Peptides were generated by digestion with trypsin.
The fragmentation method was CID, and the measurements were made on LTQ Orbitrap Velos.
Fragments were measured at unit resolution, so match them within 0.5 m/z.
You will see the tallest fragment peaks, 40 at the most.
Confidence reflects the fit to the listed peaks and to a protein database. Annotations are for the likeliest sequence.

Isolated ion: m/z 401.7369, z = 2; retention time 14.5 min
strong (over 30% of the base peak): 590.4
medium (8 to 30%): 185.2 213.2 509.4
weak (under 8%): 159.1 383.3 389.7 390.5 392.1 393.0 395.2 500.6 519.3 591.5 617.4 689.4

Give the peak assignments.
m/z 519.3: y5
m/z 590.4: y6 +A
m/z 689.4: y7 +V
m/z 213.2: b2 +IV
m/z 395.2: b4-H2O
m/z 185.2: a2
m/z 393.0: p-H2O²⁺
m/z 591.5: y6 13C

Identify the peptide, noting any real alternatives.
IVAEAATK
Certainty: 0.99

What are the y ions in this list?
y5, y6 and y7.

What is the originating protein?
GMC oxidoreductase family protein Mala s like (HYQ45_008520, A0A8I2ZLY1), residues 636 to 643 (shared; other genes: 1).